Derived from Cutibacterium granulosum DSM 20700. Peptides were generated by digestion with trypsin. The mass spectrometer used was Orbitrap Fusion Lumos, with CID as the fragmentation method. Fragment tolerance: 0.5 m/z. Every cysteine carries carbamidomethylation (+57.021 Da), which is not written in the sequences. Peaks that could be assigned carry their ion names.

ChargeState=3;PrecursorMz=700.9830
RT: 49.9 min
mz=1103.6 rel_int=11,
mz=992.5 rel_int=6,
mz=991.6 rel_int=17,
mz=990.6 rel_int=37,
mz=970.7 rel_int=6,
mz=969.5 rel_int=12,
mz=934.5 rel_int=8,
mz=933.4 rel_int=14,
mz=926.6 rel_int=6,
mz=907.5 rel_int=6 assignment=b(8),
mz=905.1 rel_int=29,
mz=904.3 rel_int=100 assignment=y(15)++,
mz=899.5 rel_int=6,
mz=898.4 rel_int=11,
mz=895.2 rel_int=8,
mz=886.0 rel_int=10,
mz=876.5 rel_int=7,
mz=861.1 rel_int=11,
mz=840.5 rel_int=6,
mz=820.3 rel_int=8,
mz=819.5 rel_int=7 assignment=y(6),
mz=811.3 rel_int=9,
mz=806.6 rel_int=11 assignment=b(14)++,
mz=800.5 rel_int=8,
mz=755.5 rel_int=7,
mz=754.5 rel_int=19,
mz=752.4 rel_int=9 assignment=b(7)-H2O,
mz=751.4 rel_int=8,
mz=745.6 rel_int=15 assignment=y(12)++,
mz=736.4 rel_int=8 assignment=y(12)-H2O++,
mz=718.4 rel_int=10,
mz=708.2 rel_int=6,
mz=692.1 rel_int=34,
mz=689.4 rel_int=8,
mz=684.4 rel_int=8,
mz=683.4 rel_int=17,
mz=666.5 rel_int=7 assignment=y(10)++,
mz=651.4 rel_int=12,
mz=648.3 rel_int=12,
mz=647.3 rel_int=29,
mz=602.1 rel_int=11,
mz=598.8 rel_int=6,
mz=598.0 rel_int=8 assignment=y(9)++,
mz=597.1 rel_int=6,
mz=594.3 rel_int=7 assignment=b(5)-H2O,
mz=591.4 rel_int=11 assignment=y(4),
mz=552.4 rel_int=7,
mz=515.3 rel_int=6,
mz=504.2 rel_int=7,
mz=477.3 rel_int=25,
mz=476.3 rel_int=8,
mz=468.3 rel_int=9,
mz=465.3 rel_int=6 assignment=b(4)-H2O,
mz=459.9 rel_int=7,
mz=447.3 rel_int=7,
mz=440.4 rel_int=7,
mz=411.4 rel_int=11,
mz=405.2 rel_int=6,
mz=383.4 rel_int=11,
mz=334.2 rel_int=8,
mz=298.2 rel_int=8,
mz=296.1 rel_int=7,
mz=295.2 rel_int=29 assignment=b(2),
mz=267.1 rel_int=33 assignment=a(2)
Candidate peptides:
* FFSTEGTHPYDEVTWER (near certain)
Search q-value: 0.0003
Residues whose order the peaks leave open: S3-E5, G6-T7, P9-D11, E12-V13, W15-R17